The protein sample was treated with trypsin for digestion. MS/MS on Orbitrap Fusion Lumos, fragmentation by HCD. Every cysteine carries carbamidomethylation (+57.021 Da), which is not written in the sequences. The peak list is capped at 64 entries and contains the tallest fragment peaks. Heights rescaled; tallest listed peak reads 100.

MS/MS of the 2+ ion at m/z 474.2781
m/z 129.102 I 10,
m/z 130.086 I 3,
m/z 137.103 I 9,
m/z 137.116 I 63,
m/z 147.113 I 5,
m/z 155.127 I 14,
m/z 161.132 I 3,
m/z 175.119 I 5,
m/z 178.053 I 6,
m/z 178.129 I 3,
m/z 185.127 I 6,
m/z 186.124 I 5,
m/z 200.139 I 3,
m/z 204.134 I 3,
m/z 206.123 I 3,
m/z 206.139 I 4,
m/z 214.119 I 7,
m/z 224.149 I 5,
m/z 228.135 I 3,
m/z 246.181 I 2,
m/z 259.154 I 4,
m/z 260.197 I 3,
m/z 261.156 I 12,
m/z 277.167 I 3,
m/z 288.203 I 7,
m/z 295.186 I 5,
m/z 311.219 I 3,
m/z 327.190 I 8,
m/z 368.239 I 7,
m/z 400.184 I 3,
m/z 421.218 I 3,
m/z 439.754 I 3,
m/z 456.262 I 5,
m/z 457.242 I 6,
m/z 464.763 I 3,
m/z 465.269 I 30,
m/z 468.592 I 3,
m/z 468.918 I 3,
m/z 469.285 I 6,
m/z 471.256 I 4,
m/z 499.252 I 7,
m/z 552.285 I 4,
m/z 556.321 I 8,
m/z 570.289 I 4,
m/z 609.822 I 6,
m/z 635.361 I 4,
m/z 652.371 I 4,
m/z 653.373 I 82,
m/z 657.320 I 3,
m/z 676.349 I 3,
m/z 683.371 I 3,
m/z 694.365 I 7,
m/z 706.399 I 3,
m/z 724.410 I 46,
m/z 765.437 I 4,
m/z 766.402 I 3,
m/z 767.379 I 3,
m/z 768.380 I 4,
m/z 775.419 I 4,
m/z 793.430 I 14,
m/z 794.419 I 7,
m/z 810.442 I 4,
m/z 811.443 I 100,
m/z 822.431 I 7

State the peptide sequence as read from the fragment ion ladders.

With m/z 474.2781 and charge 2+, the precursor has a neutral mass of 946.542 Da.

y series read C-terminus first; origin at water plus a proton (19.018):
y1 155.127: +136.109 = K(+8.01)
y? 311.219: +156.092 = a gap that may be R, or G + V (this step gives no order)
y? 368.239: +57.020 = G
y? 469.285: +101.046 = T
y? 556.321: +87.036 = S
y? 653.373: +97.052 = P
y? 724.410: +71.037 = A
y? 811.443: +87.033 = S
Last y ion to whole peptide (MH+): 136.11 = K(+8.01)

The b ions, taken from the N-terminus, build up from a proton (1.007):
b? 224.149: +223.142 = unidentified residues
b? 295.186: +71.037 = A
b? 694.365: +399.179 = unidentified residues
b? 793.430: +99.065 = V
What is left from the last b ion to MH+ less water: 136.11 = K(+8.01)

The complement of y 311.219 lies 57.03 from b 694.365: G

We match the spectrum to K(+8.01)SAPSTGGVK(+8.01), calculated mass 946.542 Da.

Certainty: high
Explained peaks: y1 155.13, y3 311.22, y4 368.24, y5 469.29, y6 556.32, y7 653.37, y7²⁺ 327.19, y8 724.41, y9 811.44, b2 224.15, b3 295.19, b8 694.37, b9 793.43, y1-H2O 137.12, y7-H2O 635.36, y8-H2O 706.40, y9-NH3 794.42, b2-H2O 206.14, b8-H2O 676.35, b9-H2O 775.42, a9 765.44, p-H2O²⁺ 465.27, int GGV 214.12, int PSTGG 400.18, int PSTGGV 499.25